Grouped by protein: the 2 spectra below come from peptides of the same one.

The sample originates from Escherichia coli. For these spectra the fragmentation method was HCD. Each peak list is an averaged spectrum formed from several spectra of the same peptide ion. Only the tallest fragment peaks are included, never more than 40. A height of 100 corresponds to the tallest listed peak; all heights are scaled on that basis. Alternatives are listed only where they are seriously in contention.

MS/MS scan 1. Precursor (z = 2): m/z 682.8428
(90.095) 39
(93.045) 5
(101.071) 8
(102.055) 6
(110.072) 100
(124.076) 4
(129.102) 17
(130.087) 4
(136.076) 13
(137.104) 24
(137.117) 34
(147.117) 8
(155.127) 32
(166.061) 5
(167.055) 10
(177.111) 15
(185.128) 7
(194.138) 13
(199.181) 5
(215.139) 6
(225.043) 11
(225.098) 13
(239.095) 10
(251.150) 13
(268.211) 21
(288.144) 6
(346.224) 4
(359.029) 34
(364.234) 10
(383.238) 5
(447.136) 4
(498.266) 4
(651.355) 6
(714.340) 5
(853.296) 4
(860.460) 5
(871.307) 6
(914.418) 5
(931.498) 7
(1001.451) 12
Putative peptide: ILHSAETDDDLK(+8)
Estimated confidence: firm
Peaks accounted for:
155.127: y1 +K(+8)
268.211: y2 +L
383.238: y3 +D
498.266: y4 +D
714.340: y6 +TD
914.418: y8 +AE
1001.451: y9 +S
364.234: b3 +ILH
137.117: y1-H2O
346.224: b3-H2O
199.181: a2
447.136: int(TDDD)
102.055: imm E
110.072: imm H

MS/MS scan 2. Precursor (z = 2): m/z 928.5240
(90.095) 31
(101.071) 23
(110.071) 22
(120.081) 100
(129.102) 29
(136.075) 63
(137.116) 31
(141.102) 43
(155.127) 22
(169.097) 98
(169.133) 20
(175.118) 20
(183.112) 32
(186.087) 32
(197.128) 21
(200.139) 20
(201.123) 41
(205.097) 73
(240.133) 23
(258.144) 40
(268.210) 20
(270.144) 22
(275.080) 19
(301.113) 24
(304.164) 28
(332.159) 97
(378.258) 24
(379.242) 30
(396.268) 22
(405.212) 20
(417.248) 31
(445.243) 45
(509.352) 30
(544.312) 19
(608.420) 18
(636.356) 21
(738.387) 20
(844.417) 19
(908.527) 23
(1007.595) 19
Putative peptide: FGVTPAYLVNADVIQIK(+8)
Estimated confidence: firm
Peaks accounted for:
155.127: y1 +K(+8)
268.210: y2 +I
396.268: y3 +Q
509.352: y4 +I
608.420: y5 +V
908.527: y8 +NAD
1007.595: y9 +V
205.097: b2 +FG
304.164: b3 +V
405.212: b4 +T
137.116: y1-H2O
378.258: y3-H2O
379.242: y3-NH3
240.133: int(GVT-H2O)
258.144: int(GVT)
270.144: int(TPA)
301.113: int(NAD)
332.159: int(PAY)
445.243: int(PAYL)
544.312: int(PAYLV)
101.071: imm Q
120.081: imm F
136.075: imm Y

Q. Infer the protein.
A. Glutamate synthase [NADPH] large chain (gltB, P09831).

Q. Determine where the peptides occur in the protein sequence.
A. ILHSAETDDDLK (406-417), FGVTPAYLVNADVIQIK (915-931).

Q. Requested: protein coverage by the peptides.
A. Of the 1486 residues in the protein, the peptides cover 29, or 2%.